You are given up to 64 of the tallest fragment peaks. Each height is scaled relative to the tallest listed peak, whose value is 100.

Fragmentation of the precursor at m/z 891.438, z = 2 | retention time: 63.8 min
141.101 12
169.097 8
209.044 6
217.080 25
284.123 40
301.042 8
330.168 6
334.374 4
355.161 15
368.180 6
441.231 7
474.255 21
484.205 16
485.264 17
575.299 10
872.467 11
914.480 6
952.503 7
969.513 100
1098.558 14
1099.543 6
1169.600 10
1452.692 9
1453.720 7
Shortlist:
* SELPADAEPPMIEVQR | 90%
PTMs: none; Chemical formula: C76H124N20O27S; Monoisotopic mass: 1780.8665 Da; Intensity explained: 78%; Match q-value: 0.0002; From protein: Multidrug efflux system protein (NITMOv2_0022, A0A0K2G680); Measured neutral mass: 1780.861 Da
Fragment assignments: int PA-28 141.101, int PA 169.097, b2 217.080, int PAD 284.123, b3 330.168, int PADA 355.161, int PADAE 484.205, y8^2 485.264, y7 872.467, y8-17 952.503, y8 969.513, y9 1098.558, y10 1169.600, y13 1452.692

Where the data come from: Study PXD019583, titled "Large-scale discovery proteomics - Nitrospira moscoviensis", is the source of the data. This one is from Nitrospira moscoviensis. Enzyme: trypsin. The experiment used Q Exactive as its mass spectrometer.